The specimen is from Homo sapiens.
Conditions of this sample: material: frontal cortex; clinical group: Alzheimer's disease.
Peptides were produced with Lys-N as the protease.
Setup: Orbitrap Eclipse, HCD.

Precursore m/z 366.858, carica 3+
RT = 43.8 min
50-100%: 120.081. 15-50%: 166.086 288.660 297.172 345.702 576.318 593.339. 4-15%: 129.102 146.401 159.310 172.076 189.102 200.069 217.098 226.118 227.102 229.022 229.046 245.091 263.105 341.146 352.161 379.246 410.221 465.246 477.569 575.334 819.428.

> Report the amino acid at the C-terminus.
Phenylalanine, symbol F.

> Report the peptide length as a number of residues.
Residue count: 9.

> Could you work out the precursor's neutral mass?
1097.552 Da = 3 × (m/z − 1.00728).

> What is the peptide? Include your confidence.
KLHVDPENF
How sure: 99%

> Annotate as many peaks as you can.
166.086 (y1 +F), 379.246 (b3 +KLH), 593.339 (b5 +VD), 297.172 (b5^2+), 345.702 (b6^2+ +P), 819.428 (b7 +E), 410.221 (b7^2+), 263.105 (y2-NH3), 575.334 (b5-H2O), 576.318 (b5-NH3), 288.660 (b5-NH3^2+), 227.102 (internal PE), 341.146 (internal PEN), 352.161 (internal HVD), 465.246 (internal LHVD), 120.081 (immonium F)